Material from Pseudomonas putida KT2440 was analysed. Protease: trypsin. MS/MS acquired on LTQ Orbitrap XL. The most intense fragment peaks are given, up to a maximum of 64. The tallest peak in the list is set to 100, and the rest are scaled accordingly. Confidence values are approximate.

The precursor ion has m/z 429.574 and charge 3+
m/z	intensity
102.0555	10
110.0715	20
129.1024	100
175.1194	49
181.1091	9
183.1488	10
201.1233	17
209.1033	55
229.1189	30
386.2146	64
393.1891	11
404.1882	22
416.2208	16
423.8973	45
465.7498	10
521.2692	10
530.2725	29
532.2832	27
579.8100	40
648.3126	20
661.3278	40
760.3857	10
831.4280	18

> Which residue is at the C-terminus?
The residue is arginine (R).

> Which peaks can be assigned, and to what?
175.1194: y1+; 404.1882: y3+; 532.2832: y4+; 661.3278: y5+; 760.3857: y6+; 831.4280: y7+; 416.2208: y7++; 465.7498: y8++; 530.2725: y9++; 579.8100: y10++; 521.2692: y9-H2O++; 423.8973: p-NH3+++; 201.1233: VE-CO internal; 229.1189: VE internal; 102.0555: Imm-E

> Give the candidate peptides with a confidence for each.
1) KVEVAVEKNDR - 99%

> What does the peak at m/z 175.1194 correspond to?
m/z 175.1194 is y1+: the last residue (R), charge 1+.

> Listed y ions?
y1, y3, y4, y5, y6, y7, y8, y9 and y10.

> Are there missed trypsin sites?
n = 2; after K1 and K8.

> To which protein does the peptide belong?
Small ribosomal subunit protein uS19 (rpsS, Q88QN1), residues 18 to 28.